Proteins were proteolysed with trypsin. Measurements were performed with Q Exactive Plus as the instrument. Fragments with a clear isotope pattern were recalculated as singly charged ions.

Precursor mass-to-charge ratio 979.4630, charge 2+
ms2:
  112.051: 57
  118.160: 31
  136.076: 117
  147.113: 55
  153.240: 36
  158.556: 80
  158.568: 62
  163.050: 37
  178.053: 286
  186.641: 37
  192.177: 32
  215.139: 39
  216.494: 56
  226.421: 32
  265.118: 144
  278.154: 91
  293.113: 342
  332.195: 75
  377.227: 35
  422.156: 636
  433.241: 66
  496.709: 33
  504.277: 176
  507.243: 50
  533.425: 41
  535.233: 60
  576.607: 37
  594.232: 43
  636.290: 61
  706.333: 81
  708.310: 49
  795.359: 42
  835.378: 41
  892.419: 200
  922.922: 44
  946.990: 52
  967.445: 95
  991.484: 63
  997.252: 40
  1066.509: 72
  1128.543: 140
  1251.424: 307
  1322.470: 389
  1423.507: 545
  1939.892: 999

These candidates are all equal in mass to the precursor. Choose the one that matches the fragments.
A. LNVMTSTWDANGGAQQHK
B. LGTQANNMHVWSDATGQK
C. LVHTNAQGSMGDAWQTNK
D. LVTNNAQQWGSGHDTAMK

B, LGTQANNMHVWSDATGQK.

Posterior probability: 0.98
Fragment matches:
mz,ion
147.113,y1
332.195,y3
433.241,y4
504.277,y5
706.333,y7
835.378,y15-NH3²⁺
892.419,y8
922.922,y17²⁺
967.445,b9
991.484,y9
1066.509,b10
1128.543,y10